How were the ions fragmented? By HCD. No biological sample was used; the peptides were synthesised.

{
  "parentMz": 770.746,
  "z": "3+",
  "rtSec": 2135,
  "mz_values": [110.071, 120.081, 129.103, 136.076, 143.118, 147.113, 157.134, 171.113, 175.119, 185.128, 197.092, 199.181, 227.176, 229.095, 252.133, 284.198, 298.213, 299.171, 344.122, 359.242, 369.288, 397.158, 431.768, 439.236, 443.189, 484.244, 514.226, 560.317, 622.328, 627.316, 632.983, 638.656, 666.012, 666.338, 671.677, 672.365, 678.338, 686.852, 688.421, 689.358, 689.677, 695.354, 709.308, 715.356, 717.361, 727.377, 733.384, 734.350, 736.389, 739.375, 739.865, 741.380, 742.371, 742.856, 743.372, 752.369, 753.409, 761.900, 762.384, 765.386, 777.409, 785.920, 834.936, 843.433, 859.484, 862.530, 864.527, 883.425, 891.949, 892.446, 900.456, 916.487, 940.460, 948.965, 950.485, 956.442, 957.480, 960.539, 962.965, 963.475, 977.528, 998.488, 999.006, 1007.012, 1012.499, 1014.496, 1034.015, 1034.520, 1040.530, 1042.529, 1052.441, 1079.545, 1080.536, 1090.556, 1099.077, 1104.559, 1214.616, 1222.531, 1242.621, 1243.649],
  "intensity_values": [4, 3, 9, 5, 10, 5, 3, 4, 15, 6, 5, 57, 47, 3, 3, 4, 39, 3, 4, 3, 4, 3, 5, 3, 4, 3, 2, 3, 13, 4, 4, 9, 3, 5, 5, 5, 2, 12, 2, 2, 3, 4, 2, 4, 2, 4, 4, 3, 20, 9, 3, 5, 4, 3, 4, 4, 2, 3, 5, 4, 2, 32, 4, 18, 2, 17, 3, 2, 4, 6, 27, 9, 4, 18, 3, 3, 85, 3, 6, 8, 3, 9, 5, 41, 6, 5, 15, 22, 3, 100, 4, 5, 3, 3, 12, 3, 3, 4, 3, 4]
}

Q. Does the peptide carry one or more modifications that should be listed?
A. No, there is none to report.

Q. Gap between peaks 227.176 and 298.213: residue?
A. Observed 71.037, residue mass 71.037, matched to alanine (A).

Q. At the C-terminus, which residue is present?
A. Arginine, R.

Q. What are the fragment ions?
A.
- Imm-H, 110.071
- Imm-Y, 136.076
- AV-28 internal, 143.118
- LA-28 internal, 157.134
- AV internal, 171.113
- y(1), 175.119
- LA internal, 185.128
- a(2), 199.181
- b(2), 227.176
- NN internal, 229.095
- LAV internal, 284.198
- b(3), 298.213
- NND internal, 344.122
- y(7)^2+, 431.768
- VNND internal, 443.189
- y(10)^2+, 622.328
- y(17)^3+, 671.677
- y(11)-17^2+, 678.338
- y(11)^2+, 686.852
- y(18)^3+, 695.354
- y(12)-18^2+, 727.377
- y(12)^2+, 736.389
- y(13)-17^2+, 777.409
- y(13)^2+, 785.920
- y(14)^2+, 843.433
- y(7), 862.530
- y(15)-17^2+, 891.949
- y(15)-17^2+ isotope, 892.446
- y(15)^2+, 900.456
- y(16)-17^2+, 948.965
- y(16)^2+, 957.480
- y(17)-17^2+, 998.488
- y(17)^2+, 1007.012
- y(18)-17^2+, 1034.015
- y(18)-17^2+ isotope, 1034.520
- y(18)^2+, 1042.529
- y(19)-17^2+, 1090.556
- y(19)^2+, 1099.077
- y(10), 1243.649

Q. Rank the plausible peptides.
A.
1) ILAVNNDVVEHEDYAVVVRR (99%)